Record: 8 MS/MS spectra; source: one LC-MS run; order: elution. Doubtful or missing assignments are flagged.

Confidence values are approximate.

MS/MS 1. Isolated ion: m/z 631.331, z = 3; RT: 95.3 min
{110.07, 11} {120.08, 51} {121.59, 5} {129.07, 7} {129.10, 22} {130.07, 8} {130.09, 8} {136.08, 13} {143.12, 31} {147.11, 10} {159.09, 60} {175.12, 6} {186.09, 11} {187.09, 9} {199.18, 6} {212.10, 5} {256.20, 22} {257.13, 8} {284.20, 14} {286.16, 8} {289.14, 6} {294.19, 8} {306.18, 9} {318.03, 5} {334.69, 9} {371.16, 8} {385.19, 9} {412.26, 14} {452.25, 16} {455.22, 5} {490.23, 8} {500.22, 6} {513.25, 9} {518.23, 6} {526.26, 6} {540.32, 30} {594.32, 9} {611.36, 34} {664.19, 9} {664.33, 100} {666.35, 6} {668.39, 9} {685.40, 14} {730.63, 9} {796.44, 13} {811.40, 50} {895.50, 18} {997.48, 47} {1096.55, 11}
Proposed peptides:
  (cam)-IIQQAGQVWFPDSAFK - leaning, 70%
Measured neutral mass: 1890.971 Da
Assignments:
{110.07, 11} [unassigned] {120.08, 51} [imm(F)] {121.59, 5} [unassigned] {129.07, 7} [AG internal] {129.10, 22} [y1-H2O] {130.07, 8} [unassigned] {130.09, 8} [y1-NH3] {136.08, 13} [unassigned] {143.12, 31} [a1] {147.11, 10} [y1] {159.09, 60} [imm(W)] {175.12, 6} [unassigned] {186.09, 11} [GQ internal] {187.09, 9} [unassigned] {199.18, 6} [unassigned] {212.10, 5} [unassigned] {256.20, 22} [a2] {257.13, 8} [QQ internal] {284.20, 14} [b2] {286.16, 8} [VW internal] {289.14, 6} [unassigned] {294.19, 8} [y2] {306.18, 9} [unassigned] {318.03, 5} [unassigned] {334.69, 9} [unassigned] {371.16, 8} [PDSA internal] {385.19, 9} [unassigned] {412.26, 14} [b3] {452.25, 16} [y4] {455.22, 5} [unassigned] {490.23, 8} [unassigned] {500.22, 6} [unassigned] {513.25, 9} [unassigned] {518.23, 6} [PDSAF internal] {526.26, 6} [unassigned] {540.32, 30} [b4] {594.32, 9} [b5-NH3] {611.36, 34} [b5] {664.19, 9} [unassigned] {664.33, 100} [y6] {666.35, 6} [unassigned] {668.39, 9} [unassigned] {685.40, 14} [unassigned] {730.63, 9} [unassigned] {796.44, 13} [b7] {811.40, 50} [y7] {895.50, 18} [b8] {997.48, 47} [y8] {1096.55, 11} [y9]

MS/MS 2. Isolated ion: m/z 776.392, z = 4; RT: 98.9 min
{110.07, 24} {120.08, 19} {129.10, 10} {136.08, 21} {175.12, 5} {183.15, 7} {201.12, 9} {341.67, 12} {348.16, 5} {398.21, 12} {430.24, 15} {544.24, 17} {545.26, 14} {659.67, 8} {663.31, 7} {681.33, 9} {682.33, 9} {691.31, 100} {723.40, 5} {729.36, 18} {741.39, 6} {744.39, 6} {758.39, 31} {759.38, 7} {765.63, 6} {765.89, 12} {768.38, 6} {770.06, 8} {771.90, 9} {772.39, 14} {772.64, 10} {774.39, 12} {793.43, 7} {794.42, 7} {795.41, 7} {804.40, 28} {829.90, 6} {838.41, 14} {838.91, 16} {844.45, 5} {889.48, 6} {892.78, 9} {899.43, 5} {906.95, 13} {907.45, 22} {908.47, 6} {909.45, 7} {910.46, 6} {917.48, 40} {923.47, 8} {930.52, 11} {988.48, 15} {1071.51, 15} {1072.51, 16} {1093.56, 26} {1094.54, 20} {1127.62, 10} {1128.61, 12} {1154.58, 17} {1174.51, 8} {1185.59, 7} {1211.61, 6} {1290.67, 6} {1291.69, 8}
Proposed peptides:
  EREEFLIPIYHQVAVQFADLHDTPGR + a sodium ion in place of a proton (+21.982 Da) (site open) - fairly confident, 90%
Measured neutral mass: 3101.539 Da
Assignments:
{110.07, 24} [imm(H)] {120.08, 19} [imm(F)] {129.10, 10} [unassigned] {136.08, 21} [imm(Y)] {175.12, 5} [y1] {183.15, 7} [unassigned] {201.12, 9} [unassigned] {341.67, 12} [y6 2+] {348.16, 5} [unassigned] {398.21, 12} [y7 2+] {430.24, 15} [y4] {544.24, 17} [b4] {545.26, 14} [y5] {659.67, 8} [unassigned] {663.31, 7} [a5] {681.33, 9} [unassigned] {682.33, 9} [y6] {691.31, 100} [b5] {723.40, 5} [unassigned] {729.36, 18} [y19 3+] {741.39, 6} [unassigned] {744.39, 6} [unassigned] {758.39, 31} [unassigned] {759.38, 7} [unassigned] {765.63, 6} [unassigned] {765.89, 12} [y14-NH3 2+] {768.38, 6} [unassigned] {770.06, 8} [b19 3+] {771.90, 9} [precursor-H2O 4+] {772.39, 14} [unassigned] {772.64, 10} [unassigned] {774.39, 12} [y14 2+] {793.43, 7} [unassigned] {794.42, 7} [unassigned] {795.41, 7} [y7] {804.40, 28} [b6] {829.90, 6} [y15-NH3 2+] {838.41, 14} [y15 2+] {838.91, 16} [y15 2+ iso1] {844.45, 5} [unassigned] {889.48, 6} [a7] {892.78, 9} [unassigned] {899.43, 5} [unassigned] {906.95, 13} [y16 2+] {907.45, 22} [y16 2+ iso1] {908.47, 6} [unassigned] {909.45, 7} [unassigned] {910.46, 6} [unassigned] {917.48, 40} [b7] {923.47, 8} [unassigned] {930.52, 11} [unassigned] {988.48, 15} [y17 2+] {1071.51, 15} [unassigned] {1072.51, 16} [unassigned] {1093.56, 26} [y19 2+] {1094.54, 20} [unassigned] {1127.62, 10} [b9] {1128.61, 12} [b9 iso1] {1154.58, 17} [b19 2+] {1174.51, 8} [unassigned] {1185.59, 7} [unassigned] {1211.61, 6} [unassigned] {1290.67, 6} [b10] {1291.69, 8} [unassigned]

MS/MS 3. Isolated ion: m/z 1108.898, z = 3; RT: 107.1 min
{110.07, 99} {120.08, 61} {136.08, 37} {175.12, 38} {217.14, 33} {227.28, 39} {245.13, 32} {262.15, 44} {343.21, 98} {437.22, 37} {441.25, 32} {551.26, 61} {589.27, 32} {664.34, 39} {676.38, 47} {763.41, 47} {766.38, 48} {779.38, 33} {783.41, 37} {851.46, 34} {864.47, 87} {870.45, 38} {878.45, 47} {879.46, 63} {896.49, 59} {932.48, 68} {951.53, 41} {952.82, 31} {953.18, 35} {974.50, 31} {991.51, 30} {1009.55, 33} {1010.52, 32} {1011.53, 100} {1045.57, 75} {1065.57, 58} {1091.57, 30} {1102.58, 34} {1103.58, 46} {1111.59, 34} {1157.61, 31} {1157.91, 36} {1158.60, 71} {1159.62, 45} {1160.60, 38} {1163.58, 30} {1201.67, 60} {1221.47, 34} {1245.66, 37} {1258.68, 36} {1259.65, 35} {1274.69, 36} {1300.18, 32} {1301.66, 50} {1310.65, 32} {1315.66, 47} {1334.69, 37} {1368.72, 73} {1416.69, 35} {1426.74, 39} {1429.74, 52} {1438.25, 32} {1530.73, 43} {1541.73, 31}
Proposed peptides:
  MLQTDPTARPTINELLNDE(me)FFTSGYIPAR - tentative, 40%
Measured neutral mass: 3323.672 Da
Assignments:
{110.07, 99} [unassigned] {120.08, 61} [imm(F)] {136.08, 37} [imm(Y)] {175.12, 38} [y1] {217.14, 33} [a2] {227.28, 39} [unassigned] {245.13, 32} [b2] {262.15, 44} [unassigned] {343.21, 98} [y3] {437.22, 37} [unassigned] {441.25, 32} [unassigned] {551.26, 61} [unassigned] {589.27, 32} [b5] {664.34, 39} [unassigned] {676.38, 47} [y6] {763.41, 47} [y7] {766.38, 48} [unassigned] {779.38, 33} [unassigned] {783.41, 37} [unassigned] {851.46, 34} [unassigned] {864.47, 87} [y8] {870.45, 38} [y15-NH3 2+] {878.45, 47} [unassigned] {879.46, 63} [unassigned] {896.49, 59} [unassigned] {932.48, 68} [unassigned] {951.53, 41} [unassigned] {952.82, 31} [unassigned] {953.18, 35} [unassigned] {974.50, 31} [unassigned] {991.51, 30} [unassigned] {1009.55, 33} [unassigned] {1010.52, 32} [unassigned] {1011.53, 100} [y9] {1045.57, 75} [unassigned] {1065.57, 58} [unassigned] {1091.57, 30} [unassigned] {1102.58, 34} [unassigned] {1103.58, 46} [unassigned] {1111.59, 34} [unassigned] {1157.61, 31} [unassigned] {1157.91, 36} [unassigned] {1158.60, 71} [y10] {1159.62, 45} [unassigned] {1160.60, 38} [unassigned] {1163.58, 30} [unassigned] {1201.67, 60} [unassigned] {1221.47, 34} [unassigned] {1245.66, 37} [unassigned] {1258.68, 36} [unassigned] {1259.65, 35} [unassigned] {1274.69, 36} [unassigned] {1300.18, 32} [unassigned] {1301.66, 50} [y11] {1310.65, 32} [unassigned] {1315.66, 47} [unassigned] {1334.69, 37} [unassigned] {1368.72, 73} [y24 2+] {1416.69, 35} [y12] {1426.74, 39} [unassigned] {1429.74, 52} [unassigned] {1438.25, 32} [unassigned] {1530.73, 43} [y13] {1541.73, 31} [unassigned]

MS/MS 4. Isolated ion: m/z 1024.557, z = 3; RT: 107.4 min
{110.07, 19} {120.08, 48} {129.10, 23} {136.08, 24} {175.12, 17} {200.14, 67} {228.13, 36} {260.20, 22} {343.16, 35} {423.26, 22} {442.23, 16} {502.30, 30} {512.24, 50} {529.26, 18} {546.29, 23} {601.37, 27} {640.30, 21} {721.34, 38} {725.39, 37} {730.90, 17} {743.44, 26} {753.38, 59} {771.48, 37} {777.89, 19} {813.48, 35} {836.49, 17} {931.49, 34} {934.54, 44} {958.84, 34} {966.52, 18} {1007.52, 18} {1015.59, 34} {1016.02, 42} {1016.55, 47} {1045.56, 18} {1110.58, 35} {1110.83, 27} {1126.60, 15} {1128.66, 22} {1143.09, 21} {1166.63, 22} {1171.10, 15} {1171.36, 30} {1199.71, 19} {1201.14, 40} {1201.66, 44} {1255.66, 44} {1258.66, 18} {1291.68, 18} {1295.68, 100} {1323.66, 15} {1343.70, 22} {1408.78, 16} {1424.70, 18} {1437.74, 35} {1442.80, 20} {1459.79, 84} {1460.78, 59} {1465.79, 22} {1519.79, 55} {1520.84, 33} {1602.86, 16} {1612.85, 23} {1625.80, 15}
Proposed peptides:
  KLDVTIE(me)PSEEPLFPADELYGIVGANLK - doubtful, 25%
  KLD(me)VTIEPSEEPLFPADELYGIVGANLK - doubtful, 5%
Measured neutral mass: 3070.649 Da
Assignments (top candidate):
{110.07, 19} [unassigned] {120.08, 48} [imm(F)] {129.10, 23} [y1-H2O] {136.08, 24} [imm(Y)] {175.12, 17} [unassigned] {200.14, 67} [unassigned] {228.13, 36} [VGA internal] {260.20, 22} [y2] {343.16, 35} [unassigned] {423.26, 22} [unassigned] {442.23, 16} [unassigned] {502.30, 30} [y5] {512.24, 50} [unassigned] {529.26, 18} [unassigned] {546.29, 23} [unassigned] {601.37, 27} [y6] {640.30, 21} [unassigned] {721.34, 38} [unassigned] {725.39, 37} [unassigned] {730.90, 17} [unassigned] {743.44, 26} [unassigned] {753.38, 59} [unassigned] {771.48, 37} [y8] {777.89, 19} [unassigned] {813.48, 35} [b7] {836.49, 17} [unassigned] {931.49, 34} [unassigned] {934.54, 44} [y9] {958.84, 34} [unassigned] {966.52, 18} [unassigned] {1007.52, 18} [unassigned] {1015.59, 34} [unassigned] {1016.02, 42} [unassigned] {1016.55, 47} [unassigned] {1045.56, 18} [unassigned] {1110.58, 35} [unassigned] {1110.83, 27} [unassigned] {1126.60, 15} [b10] {1128.66, 22} [unassigned] {1143.09, 21} [unassigned] {1166.63, 22} [unassigned] {1171.10, 15} [b21-NH3 2+] {1171.36, 30} [unassigned] {1199.71, 19} [unassigned] {1201.14, 40} [unassigned] {1201.66, 44} [unassigned] {1255.66, 44} [b11] {1258.66, 18} [unassigned] {1291.68, 18} [y12] {1295.68, 100} [unassigned] {1323.66, 15} [unassigned] {1343.70, 22} [unassigned] {1408.78, 16} [unassigned] {1424.70, 18} [unassigned] {1437.74, 35} [unassigned] {1442.80, 20} [unassigned] {1459.79, 84} [y14] {1460.78, 59} [unassigned] {1465.79, 22} [b13] {1519.79, 55} [unassigned] {1520.84, 33} [unassigned] {1602.86, 16} [unassigned] {1612.85, 23} [b14] {1625.80, 15} [unassigned]

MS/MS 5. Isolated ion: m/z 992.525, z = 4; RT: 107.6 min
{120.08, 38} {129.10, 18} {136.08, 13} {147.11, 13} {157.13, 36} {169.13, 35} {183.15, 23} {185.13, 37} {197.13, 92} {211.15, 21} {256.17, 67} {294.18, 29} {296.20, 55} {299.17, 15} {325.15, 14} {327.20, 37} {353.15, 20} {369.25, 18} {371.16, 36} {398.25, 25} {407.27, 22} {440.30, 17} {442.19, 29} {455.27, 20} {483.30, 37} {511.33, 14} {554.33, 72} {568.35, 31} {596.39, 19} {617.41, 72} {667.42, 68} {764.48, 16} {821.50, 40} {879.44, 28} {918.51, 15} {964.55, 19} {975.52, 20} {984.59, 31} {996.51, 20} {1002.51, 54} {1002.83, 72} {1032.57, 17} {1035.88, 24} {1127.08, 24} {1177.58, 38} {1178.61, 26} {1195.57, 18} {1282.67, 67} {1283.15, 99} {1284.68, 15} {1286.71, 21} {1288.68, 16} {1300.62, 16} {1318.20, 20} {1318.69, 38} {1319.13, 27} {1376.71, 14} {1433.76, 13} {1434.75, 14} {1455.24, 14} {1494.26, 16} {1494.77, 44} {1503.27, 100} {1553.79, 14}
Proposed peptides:
  AIAIAAGVPVVPGTDAPITSLH(ox)EAHEFSNTYGFPIIFK - doubtful, 20%
  AIAIAAGVPVVPGTDAPITSLHEAH(ox)EFSNTYGFPIIFK - doubtful, 20%
Measured neutral mass: 3966.071 Da
Assignments (top candidate):
{120.08, 38} [imm(F)] {129.10, 18} [y1-H2O] {136.08, 13} [imm(Y)] {147.11, 13} [y1] {157.13, 36} [a2] {169.13, 35} [unassigned] {183.15, 23} [unassigned] {185.13, 37} [b2] {197.13, 92} [unassigned] {211.15, 21} [unassigned] {256.17, 67} [b3] {294.18, 29} [y2] {296.20, 55} [VPV internal] {299.17, 15} [AAGV internal] {325.15, 14} [unassigned] {327.20, 37} [AIAA internal] {353.15, 20} [unassigned] {369.25, 18} [b4] {371.16, 36} [PGTD internal] {398.25, 25} [unassigned] {407.27, 22} [y3] {440.30, 17} [b5] {442.19, 29} [unassigned] {455.27, 20} [unassigned] {483.30, 37} [unassigned] {511.33, 14} [b6] {554.33, 72} [unassigned] {568.35, 31} [b7] {596.39, 19} [unassigned] {617.41, 72} [y5] {667.42, 68} [b8] {764.48, 16} [y6] {821.50, 40} [y7] {879.44, 28} [unassigned] {918.51, 15} [unassigned] {964.55, 19} [unassigned] {975.52, 20} [unassigned] {984.59, 31} [unassigned] {996.51, 20} [unassigned] {1002.51, 54} [y27 3+] {1002.83, 72} [unassigned] {1032.57, 17} [unassigned] {1035.88, 24} [unassigned] {1127.08, 24} [y19 2+] {1177.58, 38} [y20 2+] {1178.61, 26} [unassigned] {1195.57, 18} [unassigned] {1282.67, 67} [y22 2+] {1283.15, 99} [unassigned] {1284.68, 15} [unassigned] {1286.71, 21} [y11] {1288.68, 16} [unassigned] {1300.62, 16} [unassigned] {1318.20, 20} [y23 2+] {1318.69, 38} [y23 2+ iso1] {1319.13, 27} [unassigned] {1376.71, 14} [unassigned] {1433.76, 13} [y12] {1434.75, 14} [unassigned] {1455.24, 14} [unassigned] {1494.26, 16} [y27-H2O 2+] {1494.77, 44} [y27-NH3 2+] {1503.27, 100} [y27 2+] {1553.79, 14} [unassigned]

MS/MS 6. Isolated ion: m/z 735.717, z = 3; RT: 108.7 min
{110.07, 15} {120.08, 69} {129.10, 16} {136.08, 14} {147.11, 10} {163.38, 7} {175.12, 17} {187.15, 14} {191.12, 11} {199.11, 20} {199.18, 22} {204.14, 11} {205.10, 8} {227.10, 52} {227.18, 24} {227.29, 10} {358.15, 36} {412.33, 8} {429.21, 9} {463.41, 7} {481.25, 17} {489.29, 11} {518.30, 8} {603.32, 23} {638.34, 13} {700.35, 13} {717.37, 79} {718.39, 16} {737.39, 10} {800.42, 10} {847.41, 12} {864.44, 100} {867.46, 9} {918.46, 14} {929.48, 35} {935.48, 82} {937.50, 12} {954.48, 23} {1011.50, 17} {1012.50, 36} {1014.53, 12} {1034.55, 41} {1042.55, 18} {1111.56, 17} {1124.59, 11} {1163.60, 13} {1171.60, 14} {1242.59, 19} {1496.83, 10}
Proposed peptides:
  LLLE(me)AMDELEVAFNNTNVR - tentative, 50%
  LLLEAMDE(me)LEVAFNNTNVR - doubtful, 20%
  LLLEAMD(me)ELEVAFNNTNVR - doubtful, 10%
Measured neutral mass: 2204.129 Da
Assignments (top candidate):
{110.07, 15} [unassigned] {120.08, 69} [imm(F)] {129.10, 16} [unassigned] {136.08, 14} [unassigned] {147.11, 10} [unassigned] {163.38, 7} [unassigned] {175.12, 17} [y1] {187.15, 14} [unassigned] {191.12, 11} [unassigned] {199.11, 20} [unassigned] {199.18, 22} [a2] {204.14, 11} [unassigned] {205.10, 8} [unassigned] {227.10, 52} [unassigned] {227.18, 24} [b2] {227.29, 10} [unassigned] {358.15, 36} [unassigned] {412.33, 8} [unassigned] {429.21, 9} [unassigned] {463.41, 7} [unassigned] {481.25, 17} [unassigned] {489.29, 11} [y4] {518.30, 8} [unassigned] {603.32, 23} [y5] {638.34, 13} [unassigned] {700.35, 13} [y6-NH3] {717.37, 79} [y6] {718.39, 16} [unassigned] {737.39, 10} [unassigned] {800.42, 10} [b7] {847.41, 12} [y7-NH3] {864.44, 100} [y7] {867.46, 9} [unassigned] {918.46, 14} [y8-NH3] {929.48, 35} [b8] {935.48, 82} [y8] {937.50, 12} [unassigned] {954.48, 23} [unassigned] {1011.50, 17} [unassigned] {1012.50, 36} [unassigned] {1014.53, 12} [unassigned] {1034.55, 41} [y9] {1042.55, 18} [b9] {1111.56, 17} [unassigned] {1124.59, 11} [unassigned] {1163.60, 13} [y10] {1171.60, 14} [b10] {1242.59, 19} [unassigned] {1496.83, 10} [unassigned]

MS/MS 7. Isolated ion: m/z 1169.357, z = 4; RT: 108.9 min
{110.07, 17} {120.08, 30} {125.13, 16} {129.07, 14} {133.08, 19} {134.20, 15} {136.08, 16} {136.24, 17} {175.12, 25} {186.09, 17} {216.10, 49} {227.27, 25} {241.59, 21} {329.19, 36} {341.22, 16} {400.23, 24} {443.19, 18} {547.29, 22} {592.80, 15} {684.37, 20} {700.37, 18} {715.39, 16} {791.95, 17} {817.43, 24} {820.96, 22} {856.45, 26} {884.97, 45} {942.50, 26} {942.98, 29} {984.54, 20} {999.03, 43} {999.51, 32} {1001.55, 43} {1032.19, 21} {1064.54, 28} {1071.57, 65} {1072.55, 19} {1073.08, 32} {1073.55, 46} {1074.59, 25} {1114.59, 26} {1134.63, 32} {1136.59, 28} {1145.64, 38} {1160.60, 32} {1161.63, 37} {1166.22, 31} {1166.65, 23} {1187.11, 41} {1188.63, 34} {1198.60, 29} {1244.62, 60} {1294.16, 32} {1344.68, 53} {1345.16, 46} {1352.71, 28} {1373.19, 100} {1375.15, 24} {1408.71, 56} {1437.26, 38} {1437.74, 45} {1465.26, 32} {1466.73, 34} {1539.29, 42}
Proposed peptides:
  TNIAFLQNVLNNQQFLAGTVDTQFIDENPE(cam)LFQLRPAQNR - doubtful, 15%
  TNIAFLQNVLNNQQFLAGTVDTQFIDE(cam)NPELFQLRPAQNR - doubtful, 15%
  TNIAFLQNVLNNQQFLAGTVDTQFID(cam)ENPELFQLRPAQNR - doubtful, 5%
Measured neutral mass: 4673.399 Da
Assignments (top candidate):
{110.07, 17} [unassigned] {120.08, 30} [imm(F)] {125.13, 16} [unassigned] {129.07, 14} [unassigned] {133.08, 19} [unassigned] {134.20, 15} [unassigned] {136.08, 16} [unassigned] {136.24, 17} [unassigned] {175.12, 25} [y1] {186.09, 17} [unassigned] {216.10, 49} [b2] {227.27, 25} [unassigned] {241.59, 21} [unassigned] {329.19, 36} [b3] {341.22, 16} [unassigned] {400.23, 24} [b4] {443.19, 18} [unassigned] {547.29, 22} [b5] {592.80, 15} [unassigned] {684.37, 20} [unassigned] {700.37, 18} [unassigned] {715.39, 16} [y17 3+] {791.95, 17} [unassigned] {817.43, 24} [unassigned] {820.96, 22} [unassigned] {856.45, 26} [unassigned] {884.97, 45} [y14 2+] {942.50, 26} [y15 2+] {942.98, 29} [unassigned] {984.54, 20} [b9-NH3] {999.03, 43} [y16 2+] {999.51, 32} [unassigned] {1001.55, 43} [b9] {1032.19, 21} [unassigned] {1064.54, 28} [unassigned] {1071.57, 65} [unassigned] {1072.55, 19} [y17 2+] {1073.08, 32} [unassigned] {1073.55, 46} [unassigned] {1074.59, 25} [unassigned] {1114.59, 26} [unassigned] {1134.63, 32} [unassigned] {1136.59, 28} [y18 2+] {1145.64, 38} [unassigned] {1160.60, 32} [unassigned] {1161.63, 37} [unassigned] {1166.22, 31} [unassigned] {1166.65, 23} [unassigned] {1187.11, 41} [y19 2+] {1188.63, 34} [unassigned] {1198.60, 29} [unassigned] {1244.62, 60} [y20 2+] {1294.16, 32} [y21 2+] {1344.68, 53} [y22 2+] {1345.16, 46} [unassigned] {1352.71, 28} [unassigned] {1373.19, 100} [y23 2+] {1375.15, 24} [unassigned] {1408.71, 56} [y24 2+] {1437.26, 38} [unassigned] {1437.74, 45} [unassigned] {1465.26, 32} [y25 2+] {1466.73, 34} [unassigned] {1539.29, 42} [unassigned]

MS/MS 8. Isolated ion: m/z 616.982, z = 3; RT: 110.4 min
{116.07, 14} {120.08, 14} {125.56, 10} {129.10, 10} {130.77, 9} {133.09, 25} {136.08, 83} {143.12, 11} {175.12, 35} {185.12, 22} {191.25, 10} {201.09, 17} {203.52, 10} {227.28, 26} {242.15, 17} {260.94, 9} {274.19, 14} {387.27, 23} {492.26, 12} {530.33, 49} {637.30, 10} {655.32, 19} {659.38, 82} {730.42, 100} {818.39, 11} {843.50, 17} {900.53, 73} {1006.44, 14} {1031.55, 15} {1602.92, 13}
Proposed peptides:
  YSLQYYMGLAEE(me)LVR - fairly confident, 85%
Modified residues: methylation on E12 | Calculated monoisotopic mass: 1847.9128 Da | Measured neutral mass: 1847.924 Da
Assignments:
{116.07, 14} [unassigned] {120.08, 14} [unassigned] {125.56, 10} [unassigned] {129.10, 10} [unassigned] {130.77, 9} [unassigned] {133.09, 25} [unassigned] {136.08, 83} [imm(Y)] {143.12, 11} [unassigned] {175.12, 35} [y1] {185.12, 22} [unassigned] {191.25, 10} [unassigned] {201.09, 17} [AE internal] {203.52, 10} [unassigned] {227.28, 26} [unassigned] {242.15, 17} [LQ internal] {260.94, 9} [unassigned] {274.19, 14} [y2] {387.27, 23} [y3] {492.26, 12} [b4] {530.33, 49} [y4] {637.30, 10} [b5-H2O] {655.32, 19} [b5] {659.38, 82} [y5] {730.42, 100} [y6] {818.39, 11} [b6] {843.50, 17} [y7] {900.53, 73} [y8] {1006.44, 14} [b8] {1031.55, 15} [y9] {1602.92, 13} [unassigned]

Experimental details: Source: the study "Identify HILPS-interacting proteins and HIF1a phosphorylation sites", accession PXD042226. Taxon: Homo sapiens. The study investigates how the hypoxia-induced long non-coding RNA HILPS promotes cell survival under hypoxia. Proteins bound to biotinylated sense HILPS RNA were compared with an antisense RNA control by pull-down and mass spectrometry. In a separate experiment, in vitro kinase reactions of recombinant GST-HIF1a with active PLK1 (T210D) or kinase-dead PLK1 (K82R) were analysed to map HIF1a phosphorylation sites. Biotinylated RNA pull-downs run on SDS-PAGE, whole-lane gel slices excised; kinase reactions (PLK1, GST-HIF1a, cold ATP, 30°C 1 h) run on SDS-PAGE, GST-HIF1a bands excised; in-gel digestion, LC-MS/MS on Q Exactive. Sample details: material: RNA pull-down eluate; treatment: bait: biotinylated sense HILPS RNA. For digestion, trypsin was used. Recorded with HCD fragmentation (instrument: Q Exactive).